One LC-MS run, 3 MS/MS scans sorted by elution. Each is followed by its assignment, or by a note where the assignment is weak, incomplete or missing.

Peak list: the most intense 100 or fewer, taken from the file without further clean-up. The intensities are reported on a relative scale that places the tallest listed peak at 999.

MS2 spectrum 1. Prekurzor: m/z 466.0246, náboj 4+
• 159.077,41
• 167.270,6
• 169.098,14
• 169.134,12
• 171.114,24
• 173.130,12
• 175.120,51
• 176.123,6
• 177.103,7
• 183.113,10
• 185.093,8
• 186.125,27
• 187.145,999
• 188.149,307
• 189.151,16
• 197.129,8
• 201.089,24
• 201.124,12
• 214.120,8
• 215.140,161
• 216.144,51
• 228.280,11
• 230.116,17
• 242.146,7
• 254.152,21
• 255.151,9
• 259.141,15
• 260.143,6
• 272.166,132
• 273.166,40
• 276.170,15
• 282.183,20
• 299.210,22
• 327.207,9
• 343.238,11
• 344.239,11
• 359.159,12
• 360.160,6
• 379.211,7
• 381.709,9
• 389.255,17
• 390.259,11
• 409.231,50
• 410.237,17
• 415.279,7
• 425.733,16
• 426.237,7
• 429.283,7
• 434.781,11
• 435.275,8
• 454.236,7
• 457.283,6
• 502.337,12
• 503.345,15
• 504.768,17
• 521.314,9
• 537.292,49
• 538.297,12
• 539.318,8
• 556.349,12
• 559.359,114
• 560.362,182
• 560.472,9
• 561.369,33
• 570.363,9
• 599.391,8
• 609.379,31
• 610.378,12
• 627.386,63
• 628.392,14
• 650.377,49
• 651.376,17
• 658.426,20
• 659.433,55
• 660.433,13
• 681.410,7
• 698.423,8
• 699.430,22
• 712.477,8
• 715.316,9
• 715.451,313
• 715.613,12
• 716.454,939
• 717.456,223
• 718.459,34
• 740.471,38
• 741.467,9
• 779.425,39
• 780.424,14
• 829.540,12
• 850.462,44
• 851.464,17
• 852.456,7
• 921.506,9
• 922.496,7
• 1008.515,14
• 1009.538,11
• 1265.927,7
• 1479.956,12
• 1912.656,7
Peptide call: AVLK[Carbamidomethyl]SAILSAAELQHPR (confidence 0.35); [Carbamidomethyl]-AVLKSAILSAAELQHPR (confidence 0.05)
Precursor neutral mass: 1860.069 Da
Matched peaks for the first candidate:
- 171.114: b2+
- 175.120: y1+
- 176.123: y1+ isotope
- 409.231: y3+
- 410.237: y3+ isotope
- 425.733: y7++
- 426.237: y7++ isotope
- 504.768: y9++
- 537.292: y4+
- 538.297: y4+ isotope
- 539.318: b5-NH3+
- 556.349: b5+
- 599.391: a6+
- 609.379: b6-H2O+
- 610.378: b6-H2O+ isotope
- 627.386: b6+
- 628.392: b6+ isotope
- 650.377: y5+
- 651.376: y5+ isotope
- 712.477: a7+
- 740.471: b7+
- 779.425: y6+
- 780.424: y6+ isotope
- 850.462: y7+
- 851.464: y7+ isotope

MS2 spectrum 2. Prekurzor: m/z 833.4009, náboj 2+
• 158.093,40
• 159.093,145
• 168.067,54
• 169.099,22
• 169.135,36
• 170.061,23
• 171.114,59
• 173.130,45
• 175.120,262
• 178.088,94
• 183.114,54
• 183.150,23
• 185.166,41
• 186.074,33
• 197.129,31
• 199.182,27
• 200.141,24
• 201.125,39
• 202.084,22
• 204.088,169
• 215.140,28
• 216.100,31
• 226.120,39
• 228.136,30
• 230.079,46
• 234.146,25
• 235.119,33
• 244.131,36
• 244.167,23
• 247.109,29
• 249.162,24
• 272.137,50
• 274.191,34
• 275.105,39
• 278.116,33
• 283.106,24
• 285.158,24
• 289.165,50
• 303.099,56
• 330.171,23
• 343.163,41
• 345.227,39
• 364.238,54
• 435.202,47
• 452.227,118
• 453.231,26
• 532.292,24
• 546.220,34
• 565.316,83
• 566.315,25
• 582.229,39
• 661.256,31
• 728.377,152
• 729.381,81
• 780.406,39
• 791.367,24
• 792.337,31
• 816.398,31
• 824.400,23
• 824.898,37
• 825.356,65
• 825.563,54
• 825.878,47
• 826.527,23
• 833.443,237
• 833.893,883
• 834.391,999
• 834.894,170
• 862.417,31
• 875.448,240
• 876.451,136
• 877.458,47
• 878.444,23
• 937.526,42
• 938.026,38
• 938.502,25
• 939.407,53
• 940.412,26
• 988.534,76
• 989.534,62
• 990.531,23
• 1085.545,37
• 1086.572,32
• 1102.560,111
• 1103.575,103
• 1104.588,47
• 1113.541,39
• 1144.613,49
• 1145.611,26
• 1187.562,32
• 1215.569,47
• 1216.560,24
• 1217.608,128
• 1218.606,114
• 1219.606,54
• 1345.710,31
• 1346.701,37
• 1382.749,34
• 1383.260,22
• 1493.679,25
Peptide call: [Acetyl]-YDKDNLFYIYNR (confidence 0.85)
Share of listed intensity explained: 32% | Precursor neutral mass: 1664.787 Da
Matched peaks:
- 158.093: y1-NH3+
- 175.120: y1+
- 178.088: a1+
- 272.137: y2-NH3+
- 289.165: y2+
- 303.099: b2-H2O+
- 343.163: internal DNL
- 435.202: y3-NH3+
- 452.227: y3+
- 453.231: y3+ isotope
- 546.220: b4-H2O+
- 565.316: y4+
- 566.315: y4+ isotope
- 661.256: b5-NH3+
- 728.377: y5+
- 729.381: y5+ isotope
- 791.367: b6+
- 824.400: precursor-H2O++
- 824.898: precursor-NH3++
- 875.448: y6+
- 876.451: y6+ isotope
- 877.458: y6+ 2nd isotope
- 988.534: y7+
- 989.534: y7+ isotope
- 990.531: y7+ 2nd isotope
- 1085.545: y8-NH3+
- 1102.560: y8+
- 1217.608: y9+
- 1218.606: y9+ isotope
- 1219.606: y9+ 2nd isotope
- 1345.710: y10+

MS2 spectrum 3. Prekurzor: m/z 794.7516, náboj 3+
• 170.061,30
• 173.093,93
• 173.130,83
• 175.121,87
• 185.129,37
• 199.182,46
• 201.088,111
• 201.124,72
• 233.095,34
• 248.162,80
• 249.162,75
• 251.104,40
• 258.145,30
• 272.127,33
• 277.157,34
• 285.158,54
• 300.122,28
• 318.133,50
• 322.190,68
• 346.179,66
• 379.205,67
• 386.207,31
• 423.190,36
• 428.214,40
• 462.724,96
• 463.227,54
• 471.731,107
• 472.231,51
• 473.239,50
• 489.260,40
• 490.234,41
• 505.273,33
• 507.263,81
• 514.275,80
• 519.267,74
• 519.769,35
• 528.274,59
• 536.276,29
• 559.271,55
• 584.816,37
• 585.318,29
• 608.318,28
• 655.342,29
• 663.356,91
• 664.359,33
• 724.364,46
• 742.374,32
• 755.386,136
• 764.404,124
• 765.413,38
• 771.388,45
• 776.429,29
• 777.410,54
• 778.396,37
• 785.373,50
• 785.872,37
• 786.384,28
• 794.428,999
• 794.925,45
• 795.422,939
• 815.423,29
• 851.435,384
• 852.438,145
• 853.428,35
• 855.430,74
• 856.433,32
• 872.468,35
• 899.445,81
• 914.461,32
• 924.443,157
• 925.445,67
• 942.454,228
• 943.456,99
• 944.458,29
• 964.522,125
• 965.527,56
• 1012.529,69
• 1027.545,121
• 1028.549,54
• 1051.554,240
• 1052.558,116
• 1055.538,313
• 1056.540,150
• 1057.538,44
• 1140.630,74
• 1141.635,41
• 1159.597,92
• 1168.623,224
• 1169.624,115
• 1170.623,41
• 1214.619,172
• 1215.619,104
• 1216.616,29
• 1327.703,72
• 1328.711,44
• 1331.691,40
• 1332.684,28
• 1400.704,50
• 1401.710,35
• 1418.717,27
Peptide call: AEAMRPAQSILYSLSTK[Formyl]QMTK (confidence 0.90)
Share of listed intensity explained: 60% | Taxon: Bombyx mori | Precursor neutral mass: 2381.233 Da
Matched peaks:
- 173.093: a2+
- 173.130: internal SI-CO
- 201.088: b2+
- 201.124: internal SI
- 233.095: internal YS-H2O
- 248.162: y2+
- 249.162: internal LY-CO
- 251.104: internal YS
- 258.145: internal TK[Formyl]
- 272.127: b3+
- 277.157: internal LY
- 285.158: internal K[Formyl]Q
- 379.205: y3+
- 386.207: internal TK[Formyl]Q
- 428.214: b8++
- 462.724: b9-H2O++
- 463.227: b9-H2O++ isotope
- 471.731: b9++
- 472.231: b9++ isotope
- 473.239: internal STK[Formyl]Q
- 490.234: y4-NH3+
- 507.263: y4+
- 519.267: b10-H2O++
- 519.769: b10-H2O++ isotope
- 528.274: b10++
- 559.271: b5+
- 584.816: b11++
- 585.318: b11++ isotope
- 663.356: y5+
- 664.359: y5+ isotope
- 764.404: y6+
- 765.413: y6+ isotope
- 851.435: y7+
- 852.438: y7+ isotope
- 914.461: a9+
- 924.443: b9-H2O+
- 925.445: b9-H2O+ isotope
- 942.454: b9+
- 943.456: b9+ isotope
- 944.458: b9+ 2nd isotope
- 964.522: y8+
- 965.527: y8+ isotope
- 1027.545: a10+
- 1028.549: a10+ isotope
- 1051.554: y9+
- 1052.558: y9+ isotope
- 1055.538: b10+
- 1056.540: b10+ isotope
- 1057.538: b10+ 2nd isotope
- 1140.630: a11+
- 1141.635: a11+ isotope
- 1168.623: b11+
- 1169.624: b11+ isotope
- 1170.623: b11+ 2nd isotope
- 1214.619: y10+
- 1215.619: y10+ isotope
- 1216.616: y10+ 2nd isotope
- 1327.703: y11+
- 1328.711: y11+ isotope
- 1331.691: b12+
- 1332.684: b12+ isotope
- 1400.704: b13-H2O+
- 1401.710: b13-H2O+ isotope
- 1418.717: b13+

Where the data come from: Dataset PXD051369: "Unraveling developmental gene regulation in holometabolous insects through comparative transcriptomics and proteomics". The analysed material came from Bombyx mori. Experimental condition: material: whole animal; time: egg, freshly laid (white); stage: egg. Cleavage enzyme: trypsin. Recorded with HCD fragmentation (instrument: Orbitrap Exploris 480).